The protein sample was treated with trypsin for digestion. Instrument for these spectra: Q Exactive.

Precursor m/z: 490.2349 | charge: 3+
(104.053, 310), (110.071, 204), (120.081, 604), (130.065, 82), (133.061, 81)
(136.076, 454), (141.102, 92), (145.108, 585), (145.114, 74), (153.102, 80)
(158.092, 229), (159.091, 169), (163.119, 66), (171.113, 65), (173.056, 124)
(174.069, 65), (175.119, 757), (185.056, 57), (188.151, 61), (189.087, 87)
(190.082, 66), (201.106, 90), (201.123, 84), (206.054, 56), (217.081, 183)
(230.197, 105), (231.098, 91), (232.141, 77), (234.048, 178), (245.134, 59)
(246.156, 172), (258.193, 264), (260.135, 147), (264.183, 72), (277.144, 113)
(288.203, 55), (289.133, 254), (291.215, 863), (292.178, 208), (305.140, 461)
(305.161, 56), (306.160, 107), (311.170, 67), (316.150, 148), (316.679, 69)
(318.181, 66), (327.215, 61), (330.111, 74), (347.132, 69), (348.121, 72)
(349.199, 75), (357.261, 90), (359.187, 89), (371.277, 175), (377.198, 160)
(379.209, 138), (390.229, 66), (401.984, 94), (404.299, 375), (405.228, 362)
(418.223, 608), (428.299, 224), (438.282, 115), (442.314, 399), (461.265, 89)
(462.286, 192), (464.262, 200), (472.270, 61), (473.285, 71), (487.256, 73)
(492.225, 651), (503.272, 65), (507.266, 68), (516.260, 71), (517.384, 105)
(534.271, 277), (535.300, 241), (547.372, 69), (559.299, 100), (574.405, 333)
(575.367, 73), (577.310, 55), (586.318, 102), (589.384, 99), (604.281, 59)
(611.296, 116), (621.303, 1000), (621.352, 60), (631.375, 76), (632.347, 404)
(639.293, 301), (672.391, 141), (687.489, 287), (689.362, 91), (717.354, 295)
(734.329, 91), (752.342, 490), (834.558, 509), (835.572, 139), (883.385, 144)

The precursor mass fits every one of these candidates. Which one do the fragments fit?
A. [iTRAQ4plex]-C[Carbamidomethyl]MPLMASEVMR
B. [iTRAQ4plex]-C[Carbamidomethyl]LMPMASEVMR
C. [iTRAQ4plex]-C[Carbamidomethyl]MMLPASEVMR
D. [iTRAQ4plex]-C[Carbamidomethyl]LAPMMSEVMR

Option D. Match counts for b and y ions: 6 for A, 7 for B, 6 for C and 11 for D.

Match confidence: high
Ions assigned:
104.053	imm M
145.108	tag ion
158.092	y(1)-NH3+
175.119	y(1)+
277.144	a(1)+
289.133	y(2)-NH3+
305.140	b(1)+
306.160	y(2)+
316.150	int(SEV)
330.111	int(MSE-H2O)
348.121	int(MSE)
390.229	a(2)+
405.228	y(3)+
418.223	b(2)+
461.265	a(3)+
516.260	y(4)-H2O+
534.271	y(4)+
586.318	b(4)+
604.281	y(5)-NH3+
621.303	y(5)+
689.362	a(5)+
717.354	b(5)+
734.329	y(6)-H2O+
752.342	y(6)+
883.385	y(7)+